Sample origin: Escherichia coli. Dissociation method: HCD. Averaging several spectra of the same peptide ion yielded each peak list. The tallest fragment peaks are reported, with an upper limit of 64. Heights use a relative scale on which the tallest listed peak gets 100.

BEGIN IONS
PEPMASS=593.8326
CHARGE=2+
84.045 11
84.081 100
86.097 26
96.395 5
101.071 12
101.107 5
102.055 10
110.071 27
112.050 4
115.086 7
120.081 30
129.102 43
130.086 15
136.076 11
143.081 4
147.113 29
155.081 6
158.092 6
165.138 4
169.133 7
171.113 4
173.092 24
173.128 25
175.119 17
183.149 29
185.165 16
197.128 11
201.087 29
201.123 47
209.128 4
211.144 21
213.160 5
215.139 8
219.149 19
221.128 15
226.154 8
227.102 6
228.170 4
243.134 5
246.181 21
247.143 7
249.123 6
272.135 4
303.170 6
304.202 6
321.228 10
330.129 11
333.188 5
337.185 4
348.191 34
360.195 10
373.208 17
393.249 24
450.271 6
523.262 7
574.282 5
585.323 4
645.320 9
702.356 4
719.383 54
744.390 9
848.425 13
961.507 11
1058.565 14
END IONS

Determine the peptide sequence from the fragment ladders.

Precursor m/z 593.8326 at 2+ works out to 1185.651 Da neutral mass.

y series, C-terminal end first, starting from the mass of water plus a proton (19.018):
y1 175.119: +156.101 = R
y3 360.195: +185.076 = a gap (could be A + N, or G + Q, in either order)
y4 523.262: +163.067 = Y
y6 719.383: +196.121 = a gap (could be P + V, in either order)
y7 848.425: +129.042 = E
y8 961.507: +113.082 = L/I
y9 1058.565: +97.058 = P
The gap from the last y ion to the whole peptide (MH+) is 128.09, which corresponds to K

Combined: KPLE<gap 196.121>Y<gap 185.076>R. These steps give only the mass of each gap. Read L as L or I.

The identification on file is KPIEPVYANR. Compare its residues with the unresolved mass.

- PV: calculated 196.121, observed 196.121
- AN: calculated 185.080, observed 185.076
Whole peptide: calculated 1185.651 Da, measured 1185.651.

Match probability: 99%
Peak identities: imm E-H2O (84.045); imm K-NH3 (84.081); imm L/I (86.097); a1 (101.107); imm E (102.055); imm Y (136.076); y1-NH3 (158.092); y1 (175.119); b2-NH3 (209.128); b2 (226.154); y2-NH3 (272.135); b3-H2O (321.228); y3 (360.195); b4-H2O (450.271); y4 (523.262); parent-NH3²⁺ (585.323); y6-NH3 (702.356); y6 (719.383); y7 (848.425); y8 (961.507); y9 (1058.565)